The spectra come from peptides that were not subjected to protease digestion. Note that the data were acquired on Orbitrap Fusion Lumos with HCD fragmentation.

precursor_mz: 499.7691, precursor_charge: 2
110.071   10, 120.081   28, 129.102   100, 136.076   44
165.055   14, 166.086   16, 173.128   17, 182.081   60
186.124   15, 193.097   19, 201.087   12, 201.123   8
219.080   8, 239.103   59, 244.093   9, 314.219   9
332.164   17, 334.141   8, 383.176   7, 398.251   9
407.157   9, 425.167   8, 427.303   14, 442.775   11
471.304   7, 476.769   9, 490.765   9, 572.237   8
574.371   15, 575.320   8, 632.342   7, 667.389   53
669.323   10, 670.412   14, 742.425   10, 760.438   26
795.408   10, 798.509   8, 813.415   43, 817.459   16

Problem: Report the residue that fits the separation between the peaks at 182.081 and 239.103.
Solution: Between the peaks lies a gap of 57.022, matching glycine (G), for which the residue mass is 57.021.

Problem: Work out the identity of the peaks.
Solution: 182.081 [y1] | 239.103 [y2] | 425.167 [y4] | 572.237 [y5] | 813.415 [y7] | 186.124 [b2] | 314.219 [b3] | 427.303 [b4] | 574.371 [b5] | 760.438 [b7] | 817.459 [b8] | 407.157 [y4-H2O] | 795.408 [y7-H2O] | 742.425 [b7-H2O] | 490.765 [parent-H2O(2+)] | 244.093 [int. GEG] | 334.141 [int. FGE] | 120.081 [imm. F] | 136.076 [imm. Y]

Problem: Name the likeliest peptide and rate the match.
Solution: GKKLFGEGY - 0.99

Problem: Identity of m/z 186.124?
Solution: Peak m/z 186.124 -> b2: the first 2 residues (GK), charge 1+.